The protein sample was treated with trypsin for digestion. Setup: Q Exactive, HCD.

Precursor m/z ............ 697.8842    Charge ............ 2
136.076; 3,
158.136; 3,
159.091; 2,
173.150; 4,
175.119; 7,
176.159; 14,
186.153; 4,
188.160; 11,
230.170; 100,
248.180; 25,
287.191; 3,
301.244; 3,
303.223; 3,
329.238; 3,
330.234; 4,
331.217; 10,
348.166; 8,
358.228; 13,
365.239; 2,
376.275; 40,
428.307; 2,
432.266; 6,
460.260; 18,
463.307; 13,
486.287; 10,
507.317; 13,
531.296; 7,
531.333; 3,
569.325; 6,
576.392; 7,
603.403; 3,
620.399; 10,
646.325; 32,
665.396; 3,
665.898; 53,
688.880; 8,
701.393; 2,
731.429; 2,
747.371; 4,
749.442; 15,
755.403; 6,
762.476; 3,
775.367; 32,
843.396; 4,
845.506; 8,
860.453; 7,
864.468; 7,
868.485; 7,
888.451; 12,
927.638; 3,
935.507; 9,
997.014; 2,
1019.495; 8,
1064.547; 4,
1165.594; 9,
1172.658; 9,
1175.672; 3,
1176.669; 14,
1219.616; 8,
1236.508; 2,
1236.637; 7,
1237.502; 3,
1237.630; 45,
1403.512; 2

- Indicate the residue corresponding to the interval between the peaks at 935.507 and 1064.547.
  That is a gap of 129.040, so it matches glutamate (E) (residue mass 129.043).

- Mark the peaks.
  230.170: tag ion, 303.223: a1, 331.217: b1, 376.275: y1, 432.266: a2, 460.260: b2, 507.317: y2, 531.296: b3, 620.399: y3, 646.325: b4, 688.880: p-H2O^2, 731.429: y4-H2O, 747.371: a5, 749.442: y4, 775.367: b5, 860.453: a6, 864.468: y5, 888.451: b6, 935.507: y6, 1019.495: b7, 1064.547: y7

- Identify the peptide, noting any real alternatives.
  (tmt)-TEADELMK(tmt) - 0.99

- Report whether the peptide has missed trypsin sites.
  The peptide contains none.

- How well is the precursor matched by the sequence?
  Referenced to the computed m/z of 697.8837, the error is +0.7 ppm.